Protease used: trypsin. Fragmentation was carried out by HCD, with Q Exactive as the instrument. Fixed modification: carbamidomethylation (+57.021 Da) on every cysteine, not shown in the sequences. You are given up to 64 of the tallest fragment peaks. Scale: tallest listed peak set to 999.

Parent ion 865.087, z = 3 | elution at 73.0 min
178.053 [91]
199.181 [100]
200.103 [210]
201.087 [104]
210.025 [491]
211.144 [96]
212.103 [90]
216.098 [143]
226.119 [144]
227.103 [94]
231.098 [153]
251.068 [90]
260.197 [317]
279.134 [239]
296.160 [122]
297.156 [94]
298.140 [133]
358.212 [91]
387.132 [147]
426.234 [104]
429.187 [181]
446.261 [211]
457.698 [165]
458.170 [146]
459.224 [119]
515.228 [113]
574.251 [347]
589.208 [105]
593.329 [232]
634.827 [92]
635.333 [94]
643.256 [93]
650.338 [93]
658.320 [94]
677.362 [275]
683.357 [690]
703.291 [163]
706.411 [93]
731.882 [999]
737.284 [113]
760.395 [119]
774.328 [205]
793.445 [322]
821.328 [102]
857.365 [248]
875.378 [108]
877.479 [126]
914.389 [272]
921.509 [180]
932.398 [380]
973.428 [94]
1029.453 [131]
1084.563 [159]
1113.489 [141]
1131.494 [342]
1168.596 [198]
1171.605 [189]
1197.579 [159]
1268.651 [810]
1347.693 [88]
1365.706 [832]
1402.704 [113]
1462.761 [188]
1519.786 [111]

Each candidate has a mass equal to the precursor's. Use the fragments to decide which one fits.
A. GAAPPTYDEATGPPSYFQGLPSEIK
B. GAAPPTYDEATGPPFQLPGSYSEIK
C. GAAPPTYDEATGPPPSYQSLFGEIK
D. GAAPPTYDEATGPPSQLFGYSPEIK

The answer is C. Looking at matched b and y ions, we get 15 for A, 15 for B, 22 for C and 15 for D.

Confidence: 99%
Matched peaks: b3 at 200.103 | internal EA at 201.087 | internal QS at 216.098 | y2 at 260.197 | internal PPT at 296.160 | b4 at 297.156 | y4 at 446.261 | internal PPTY at 459.224 | internal PPTYD at 574.251 | y5 at 593.329 | y11(2+) at 634.827 | y11(2+) 13C at 635.333 | b7 at 658.320 | y12(2+) at 683.357 | internal PPTYDE at 703.291 | y6 at 706.411 | y13(2+) at 731.882 | y14(2+) at 760.395 | y7 at 793.445 | y8 at 921.509 | b10 at 973.428 | y9 at 1084.563 | b12-H2O at 1113.489 | b12 at 1131.494 | y10 at 1171.605 | y22(2+) at 1197.579 | y11 at 1268.651 | y12-H2O at 1347.693 | y12 at 1365.706 | y13 at 1462.761 | y14 at 1519.786